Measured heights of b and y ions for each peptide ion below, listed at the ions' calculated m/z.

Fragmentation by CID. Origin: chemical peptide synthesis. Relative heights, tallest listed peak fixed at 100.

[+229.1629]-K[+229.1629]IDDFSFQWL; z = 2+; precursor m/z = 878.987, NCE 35
539.321/2 "b5++"
582.837/6 "b6++"
587.428/3 "b1"
656.371/8 "b7++"
700.512/2 "b2"
720.400/100 "b8++"
813.440/34 "b9++"
815.539/11 "b3"
827.409/1 "y6"
930.566/11 "b4"
1077.635/3 "b5"
1164.667/3 "b6"
1311.735/6 "b7"
1439.793/7 "b8"

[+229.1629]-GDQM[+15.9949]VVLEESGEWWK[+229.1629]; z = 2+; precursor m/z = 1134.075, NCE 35
376.276/60 "y1"
402.219/60 "b2"
530.277/20 "b3"
562.355/40 "y2"
748.434/80 "y3"
776.381/20 "b5"
875.449/40 "b6"
934.498/40 "y5"
988.534/40 "b7"
1021.530/80 "y6"
1117.576/40 "b8"
1150.573/60 "y7"
1246.619/40 "b9"
1279.616/80 "y8"
1392.700/100 "y9"
1491.768/60 "y10"
1519.715/40 "b12"
1590.837/20 "y11"
1705.794/20 "b13"
1865.931/20 "y13"

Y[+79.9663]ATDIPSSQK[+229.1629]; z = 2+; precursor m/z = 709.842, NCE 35
315.074/2 "b2"
376.276/5 "y1"
388.229/3 "y5++"
416.122/3 "b3"
444.771/3 "y6++"
504.334/2 "y2"
531.149/9 "b4"
552.809/3 "y8++"
591.366/2 "y3"
644.233/54 "b5"
678.398/9 "y4"
775.451/100 "y5"
888.535/3 "y6"
915.350/1 "b8"
1003.562/2 "y7"
1043.408/2 "b9"

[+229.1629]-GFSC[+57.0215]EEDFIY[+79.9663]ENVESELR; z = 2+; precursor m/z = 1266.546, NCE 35
434.260/2 "b2"
504.278/8 "y4"
521.292/2 "b3"
633.320/4 "y5"
666.298/2 "y10++"
681.323/3 "b4"
732.389/6 "y6"
810.365/7 "b5"
846.432/8 "y7"
861.867/2 "y13++"
926.388/1 "y14++"
939.408/7 "b6"
975.474/6 "y8"
1006.403/13 "y15++"
1049.919/1 "y16++"
1054.435/48 "b7"
1123.453/3 "y17++"
1201.503/20 "b8"
1218.504/100 "y9"
1314.587/13 "b9"
1331.588/5 "y10"
1478.656/26 "y11"
1557.617/3 "b10"
1593.683/6 "y12"
1686.660/5 "b11"
1722.726/2 "y13"
1800.703/2 "b12"
1899.771/3 "b13"